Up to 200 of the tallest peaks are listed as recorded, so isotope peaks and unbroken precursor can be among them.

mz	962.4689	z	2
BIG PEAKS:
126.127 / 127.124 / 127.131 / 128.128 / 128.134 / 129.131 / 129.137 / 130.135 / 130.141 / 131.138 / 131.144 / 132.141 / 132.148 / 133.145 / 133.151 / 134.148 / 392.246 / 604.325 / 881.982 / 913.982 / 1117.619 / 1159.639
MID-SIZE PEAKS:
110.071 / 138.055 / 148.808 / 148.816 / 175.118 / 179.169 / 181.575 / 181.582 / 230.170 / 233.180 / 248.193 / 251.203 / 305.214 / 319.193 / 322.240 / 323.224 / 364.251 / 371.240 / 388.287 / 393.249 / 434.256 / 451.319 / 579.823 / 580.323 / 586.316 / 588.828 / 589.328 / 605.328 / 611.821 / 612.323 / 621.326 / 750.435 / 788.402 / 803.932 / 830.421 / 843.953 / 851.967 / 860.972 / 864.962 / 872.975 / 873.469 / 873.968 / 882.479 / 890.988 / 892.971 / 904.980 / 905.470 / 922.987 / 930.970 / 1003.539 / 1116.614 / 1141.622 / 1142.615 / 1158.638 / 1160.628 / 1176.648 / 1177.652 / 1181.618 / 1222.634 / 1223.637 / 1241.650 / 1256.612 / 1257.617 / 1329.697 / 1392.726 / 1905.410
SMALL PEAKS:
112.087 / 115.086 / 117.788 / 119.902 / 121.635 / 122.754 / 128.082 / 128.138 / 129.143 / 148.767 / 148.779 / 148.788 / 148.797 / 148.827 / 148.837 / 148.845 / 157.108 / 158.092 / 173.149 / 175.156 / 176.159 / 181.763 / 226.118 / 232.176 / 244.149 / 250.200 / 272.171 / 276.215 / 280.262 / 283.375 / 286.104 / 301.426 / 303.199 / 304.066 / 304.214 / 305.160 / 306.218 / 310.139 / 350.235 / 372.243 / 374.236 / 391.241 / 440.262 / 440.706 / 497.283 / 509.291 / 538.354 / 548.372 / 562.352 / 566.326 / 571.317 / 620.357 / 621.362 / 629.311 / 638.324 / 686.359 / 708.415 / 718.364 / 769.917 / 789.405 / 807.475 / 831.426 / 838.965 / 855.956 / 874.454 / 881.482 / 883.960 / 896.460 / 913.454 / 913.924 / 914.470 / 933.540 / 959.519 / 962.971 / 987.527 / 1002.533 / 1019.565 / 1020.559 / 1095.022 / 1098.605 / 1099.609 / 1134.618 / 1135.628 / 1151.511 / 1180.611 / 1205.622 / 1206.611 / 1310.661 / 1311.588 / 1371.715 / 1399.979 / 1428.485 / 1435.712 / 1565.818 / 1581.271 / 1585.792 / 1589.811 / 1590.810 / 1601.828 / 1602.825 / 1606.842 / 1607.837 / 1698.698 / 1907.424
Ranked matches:
#1 [+304.2071]-SPDPEM[+15.9949]VPRGS[+79.9663]PVR	99%
Formula: C72[13C]7H132N21[15N]2O28PS | Mass error: -0.7 ppm | Matched intensity: 57% | Bond coverage: 5 of 13 | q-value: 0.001 | Source protein: Protein transport protein Sec16A (Sec16a, E9QAT4) | Protein's organism: Mus musculus | Residues the ladder does not order: P2-D3, P4-E5, M6-S11, P12-V13
Ion assignments: 133.145 reporter, 132.141 reporter, 604.325 b3, 131.144 reporter, 134.148 reporter, 127.124 reporter, 131.138 reporter, 128.134 reporter, 129.131 reporter, 130.135 reporter, 132.148 reporter, 129.137 reporter, 128.128 reporter, 133.151 reporter, 126.127 reporter, 127.131 reporter, 130.141 reporter, 392.246 b1, 305.214 tag ion, 605.328 b3 iso1, 175.118 y1, 371.240 y3, 364.251 a1, 750.435 y7-H3PO4, 611.821 y11-H3PO4++, 393.249 b1 iso1, 830.421 b5, 1222.634 y11-H3PO4, 1256.612 y11-CH4SO, 586.316 b3-H2O, 372.243 y3 iso1, 831.426 b5 iso1, 310.139 int. PDP, 497.283 y5-H3PO4, 913.454 b6-CH4SO, 112.087 R-NH3 immonium, 306.218 tag ion iso1, 157.108 y1-H2O, 440.262 y4-H3PO4, 129.143 reporter, 158.092 y1-NH3, 128.138 reporter

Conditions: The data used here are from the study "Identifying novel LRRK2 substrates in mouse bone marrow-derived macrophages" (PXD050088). The sample is from Mus musculus. Cells lysed in urea buffer, reduced, alkylated, digested with LysC and trypsin, TMTpro 16-plex labelled and pooled. Phosphopeptides enriched by sequential metal oxide affinity chromatography (SMOAC), basic reversed-phase fractionated, analysed on an Orbitrap Eclipse with HCD MS2 or SPS MS3. Conditions of this sample: material: bone marrow-derived macrophages. The digesting enzyme was trypsin. Setup: Orbitrap Eclipse, HCD.